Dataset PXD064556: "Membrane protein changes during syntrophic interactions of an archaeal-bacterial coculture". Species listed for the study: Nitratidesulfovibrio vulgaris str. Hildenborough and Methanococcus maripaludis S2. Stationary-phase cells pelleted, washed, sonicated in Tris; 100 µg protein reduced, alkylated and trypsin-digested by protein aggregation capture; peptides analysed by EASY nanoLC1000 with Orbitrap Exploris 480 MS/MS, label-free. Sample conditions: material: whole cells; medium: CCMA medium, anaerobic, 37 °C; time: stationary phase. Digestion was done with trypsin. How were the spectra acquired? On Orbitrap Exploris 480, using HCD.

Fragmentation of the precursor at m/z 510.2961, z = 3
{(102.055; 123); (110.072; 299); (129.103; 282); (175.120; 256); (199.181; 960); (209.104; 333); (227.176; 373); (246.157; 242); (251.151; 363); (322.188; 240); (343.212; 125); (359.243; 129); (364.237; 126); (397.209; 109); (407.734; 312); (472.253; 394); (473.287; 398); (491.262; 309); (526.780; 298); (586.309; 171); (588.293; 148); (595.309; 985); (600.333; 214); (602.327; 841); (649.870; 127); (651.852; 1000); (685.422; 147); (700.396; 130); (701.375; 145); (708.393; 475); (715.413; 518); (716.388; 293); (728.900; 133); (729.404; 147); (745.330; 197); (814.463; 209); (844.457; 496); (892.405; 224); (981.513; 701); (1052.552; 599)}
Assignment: LLLHAHEIENLAR
ID confidence: 99%
PTMs: none
Elemental formula: C68H113N21O19
Monoisotopic mass: 1527.8522 Da
Error: +9.3 ppm
Cleavages seen: 12 of 12
Protein match: SsrA-binding protein (smpB, Q72DV1)
Taxon: Nitratidesulfovibrio vulgaris
Fragment assignments: 175.120 = y(1) | 246.157 = y(2) | 359.243 = y(3) | 473.287 = y(4) | 602.327 = y(5) | 715.413 = y(6) | 844.457 = y(7) | 981.513 = y(8) | 491.262 = y(8) 2+ | 1052.552 = y(9) | 526.780 = y(9) 2+ | 595.309 = y(10) 2+ | 397.209 = y(10) 3+ | 651.852 = y(11) 2+ | 708.393 = y(12) 2+ | 227.176 = b(2) | 685.422 = b(6) | 343.212 = b(6) 2+ | 814.463 = b(7) | 407.734 = b(7) 2+ | 586.309 = y(10)-H2O 2+ | 199.181 = a(2) | 209.104 = internal-HA | 251.151 = internal-LH | 322.188 = internal-LHA | 364.237 = internal-LLH | 102.055 = E immonium | 110.072 = H immonium